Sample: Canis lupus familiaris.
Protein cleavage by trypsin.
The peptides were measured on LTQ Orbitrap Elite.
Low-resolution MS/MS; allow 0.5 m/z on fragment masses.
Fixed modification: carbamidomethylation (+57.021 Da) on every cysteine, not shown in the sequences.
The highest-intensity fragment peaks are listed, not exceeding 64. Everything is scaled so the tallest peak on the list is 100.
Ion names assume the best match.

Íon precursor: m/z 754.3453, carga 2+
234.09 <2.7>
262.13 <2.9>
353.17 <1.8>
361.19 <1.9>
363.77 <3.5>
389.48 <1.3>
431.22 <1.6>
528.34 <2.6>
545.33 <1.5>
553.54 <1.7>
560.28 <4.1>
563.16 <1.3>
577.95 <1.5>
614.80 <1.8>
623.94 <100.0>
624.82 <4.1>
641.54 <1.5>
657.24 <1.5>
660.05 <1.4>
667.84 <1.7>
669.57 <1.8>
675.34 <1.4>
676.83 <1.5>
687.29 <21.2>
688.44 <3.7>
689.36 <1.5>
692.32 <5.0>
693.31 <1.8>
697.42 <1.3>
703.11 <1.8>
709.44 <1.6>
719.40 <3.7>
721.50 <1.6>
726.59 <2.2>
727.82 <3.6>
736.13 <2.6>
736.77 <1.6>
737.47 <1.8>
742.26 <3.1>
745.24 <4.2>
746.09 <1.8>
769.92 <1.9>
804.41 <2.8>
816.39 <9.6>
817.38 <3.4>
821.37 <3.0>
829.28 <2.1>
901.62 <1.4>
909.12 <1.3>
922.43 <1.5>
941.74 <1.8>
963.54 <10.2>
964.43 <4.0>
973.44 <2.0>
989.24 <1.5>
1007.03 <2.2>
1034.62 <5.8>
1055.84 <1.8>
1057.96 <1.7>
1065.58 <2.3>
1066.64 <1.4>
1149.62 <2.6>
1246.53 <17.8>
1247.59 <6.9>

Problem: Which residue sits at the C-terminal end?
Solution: Arginine (R)

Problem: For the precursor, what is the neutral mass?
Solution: The calculation (m/z − 1.00728) × 2 returns 1506.676 Da.

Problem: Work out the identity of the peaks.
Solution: y6 = 687.29, y7 +E = 816.39, y8 +F = 963.54, y9 +A = 1034.62, y10 +D = 1149.62, y11²⁺ +P = 623.94, b6 = 692.32, b7 +E = 821.37, b5-NH3 = 528.34, b7-NH3 = 804.41, a2 = 234.09, b11 or y11 = 1246.53, y6 13C = 688.44, b6 13C = 693.31, y7 13C = 817.38, y8 13C = 964.43

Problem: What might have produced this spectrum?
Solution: NFPDAFEPNDVSR
Chance of being right: 0.99